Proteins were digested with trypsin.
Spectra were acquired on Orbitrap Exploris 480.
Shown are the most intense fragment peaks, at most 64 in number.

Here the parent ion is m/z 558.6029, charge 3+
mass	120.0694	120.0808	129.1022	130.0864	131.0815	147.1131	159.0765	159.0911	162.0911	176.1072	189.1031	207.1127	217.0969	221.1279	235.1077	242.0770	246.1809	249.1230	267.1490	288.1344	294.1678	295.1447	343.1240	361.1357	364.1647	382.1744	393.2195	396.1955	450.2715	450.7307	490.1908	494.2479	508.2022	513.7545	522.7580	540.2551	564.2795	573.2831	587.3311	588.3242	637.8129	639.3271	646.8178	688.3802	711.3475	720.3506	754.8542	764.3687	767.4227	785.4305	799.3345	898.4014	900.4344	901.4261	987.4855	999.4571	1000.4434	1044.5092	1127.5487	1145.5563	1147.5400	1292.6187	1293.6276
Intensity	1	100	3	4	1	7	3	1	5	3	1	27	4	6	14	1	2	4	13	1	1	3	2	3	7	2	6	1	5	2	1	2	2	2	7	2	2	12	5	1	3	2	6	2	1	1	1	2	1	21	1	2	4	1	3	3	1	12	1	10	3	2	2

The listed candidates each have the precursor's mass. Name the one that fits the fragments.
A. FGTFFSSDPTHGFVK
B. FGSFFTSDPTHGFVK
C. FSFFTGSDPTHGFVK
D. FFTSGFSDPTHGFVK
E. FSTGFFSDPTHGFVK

Answer: C (FSFFTGSDPTHGFVK).

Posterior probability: 99%
Fragment matches: 120.08 [imm(F)] | 129.10 [y(1)-H2O+] | 130.09 [y(1)-NH3+] | 131.08 [int. TG-CO] | 147.11 [y(1)+] | 159.08 [int. TG] | 207.11 [a(2)+] | 217.10 [b(2)-H2O+] | 221.13 [int. FT-CO] | 235.11 [b(2)+] | 246.18 [y(2)+] | 249.12 [int. FT] | 267.15 [int. FF-CO] | 294.17 [y(5)++] | 295.14 [int. FF] | 361.14 [int. TGSD] | 364.16 [b(3)-H2O+] | 382.17 [b(3)+] | 393.22 [y(7)++] | 450.27 [y(4)+] | 450.73 [y(8)++] | 494.25 [y(9)++] | 513.75 [y(10)-H2O++] | 522.76 [y(10)++] | 540.26 [int. PTHGF] | 564.28 [y(11)-H2O++] | 573.28 [y(11)++] | 587.33 [y(5)+] | 637.81 [y(12)-H2O++] | 639.33 [int. PTHGFV] | 646.82 [y(12)++] | 688.38 [y(6)+] | 711.35 [y(13)-H2O++] | 720.35 [y(13)++] | 754.85 [y(14)-H2O++] | 767.42 [y(7)-H2O+] | 785.43 [y(7)+] | 987.49 [y(9)+] | 1044.51 [y(10)+] | 1127.55 [y(11)-H2O+] | 1145.56 [y(11)+] | 1292.62 [y(12)+] | 1293.63 [y(12)+ isotope]